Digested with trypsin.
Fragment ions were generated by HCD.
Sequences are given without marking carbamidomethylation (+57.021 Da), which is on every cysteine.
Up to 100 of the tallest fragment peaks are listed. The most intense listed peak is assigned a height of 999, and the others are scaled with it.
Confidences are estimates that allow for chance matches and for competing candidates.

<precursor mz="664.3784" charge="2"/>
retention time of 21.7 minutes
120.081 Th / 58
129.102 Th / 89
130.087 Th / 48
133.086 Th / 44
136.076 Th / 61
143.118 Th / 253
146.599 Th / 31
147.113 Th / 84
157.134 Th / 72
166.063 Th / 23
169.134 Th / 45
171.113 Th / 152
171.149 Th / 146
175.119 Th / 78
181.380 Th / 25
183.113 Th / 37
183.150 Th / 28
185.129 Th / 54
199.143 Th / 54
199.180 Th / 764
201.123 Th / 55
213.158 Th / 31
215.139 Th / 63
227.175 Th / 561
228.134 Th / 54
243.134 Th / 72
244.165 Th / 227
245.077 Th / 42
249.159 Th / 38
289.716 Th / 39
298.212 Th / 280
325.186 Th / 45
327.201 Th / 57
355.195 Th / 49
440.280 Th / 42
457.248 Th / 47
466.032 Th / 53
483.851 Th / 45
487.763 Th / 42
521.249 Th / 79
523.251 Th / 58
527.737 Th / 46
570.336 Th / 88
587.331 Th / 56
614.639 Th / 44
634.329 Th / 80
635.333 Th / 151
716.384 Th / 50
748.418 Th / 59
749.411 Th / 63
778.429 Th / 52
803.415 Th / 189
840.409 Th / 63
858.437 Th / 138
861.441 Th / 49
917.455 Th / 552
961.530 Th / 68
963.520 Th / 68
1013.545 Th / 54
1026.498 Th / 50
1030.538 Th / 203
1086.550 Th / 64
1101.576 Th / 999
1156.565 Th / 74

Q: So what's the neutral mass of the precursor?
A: Result 1326.742 Da; calc: (m/z − 1.00728) × 2.

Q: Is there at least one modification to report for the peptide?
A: Yes. Reportable: deamidation on Q10.

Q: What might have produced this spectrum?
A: IIAINSELTQ(+0.98)PK (99%)

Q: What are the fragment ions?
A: 129.10 y1-H2O, 130.09 y1-NH3, 147.11 y1, 157.13 int IA-CO, 185.13 int IA, 199.18 a2, 215.14 int LT, 227.18 b2, 228.13 int IN, 243.13 int EL, 244.17 y2, 298.21 b3, 355.20 y3-H2O, 716.38 y6, 803.42 y7, 917.46 y8, 1030.54 y9, 1101.58 y10

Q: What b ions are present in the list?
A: b2 and b3.